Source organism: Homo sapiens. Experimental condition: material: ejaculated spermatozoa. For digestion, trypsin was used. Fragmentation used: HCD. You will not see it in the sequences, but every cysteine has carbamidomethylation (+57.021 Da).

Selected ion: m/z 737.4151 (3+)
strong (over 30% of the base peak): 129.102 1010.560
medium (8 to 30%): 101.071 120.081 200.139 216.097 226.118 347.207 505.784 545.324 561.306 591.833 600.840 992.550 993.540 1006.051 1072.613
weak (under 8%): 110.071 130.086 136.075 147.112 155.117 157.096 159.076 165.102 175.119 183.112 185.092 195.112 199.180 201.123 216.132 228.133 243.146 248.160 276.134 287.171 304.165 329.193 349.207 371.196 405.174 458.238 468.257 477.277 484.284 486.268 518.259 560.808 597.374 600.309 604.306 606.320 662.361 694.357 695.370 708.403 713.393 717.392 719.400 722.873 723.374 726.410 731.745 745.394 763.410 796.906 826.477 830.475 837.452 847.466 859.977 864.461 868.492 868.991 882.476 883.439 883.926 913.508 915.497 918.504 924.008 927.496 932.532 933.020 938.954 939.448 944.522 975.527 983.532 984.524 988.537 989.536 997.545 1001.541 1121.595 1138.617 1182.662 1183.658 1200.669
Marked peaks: y1 +K 147.112 | y2 +T 248.160 | y3 +T 349.207 | y4 +H 486.268 | y5 +N 600.309 | y6 +L 713.393 | y7 +L 826.477 | y8 +S 913.508 | y9 +P 1010.560 | y9^2+ 505.784 | y10 +Q 1138.617 | y15^2+ 868.492 | y17^2+ +FQ 1006.051 | b2 +AK 200.139 | b3 +F 347.207 | b5 +QE 604.306 | b6 +L 717.392 | b7 +L 830.475 | b8 +N 944.522 | b9 +K 1072.613 | b10 +Q 1200.669 | b10^2+ 600.840 | y1-H2O 129.102 | y1-NH3 130.086 | y4-H2O 468.257 | y9-H2O 992.550 | y9-NH3 993.540 | y10-NH3 1121.595 | y10-H2O^2+ 560.808 | y15-NH3^2+ 859.977 | y16-NH3^2+ 924.008 | y17-NH3^2+ 997.545 | b2-NH3 183.112 | b3-H2O 329.193 | b3-H2O^2+ 165.102 | b4-NH3 458.238 | b8-NH3 927.496 | b10-H2O 1182.662 | b10-H2O^2+ 591.833 | p-NH3^3+ 731.745 | int(PS-CO) 157.096 | int(PS) 185.092 | int(SL) 201.123 | int(QP) 226.118 | int(LN) 228.133 | int(NK) 243.146 | int(FQ) 276.134 | int(FQE) 405.174 | int(LNKQ) 484.284 | int(FQEL) 518.259 | int(PSLLNH) 662.361 | imm(Q) 101.071 | imm(H) 110.071 | imm(F) 120.081 | y10-H2O^2+ iso1 561.306 | y15^2+ iso1 868.991 | b10-H2O iso1 1183.658
Putative peptide: AKFQELLNKQPSLLNHTTK (almost certain)
PTMs: none; Theoretical neutral mass: 2209.2219 Da; Error: +0.7 ppm; Bond coverage: 17 of 18; Organism: Homo sapiens; Order taken from the database: A1-K2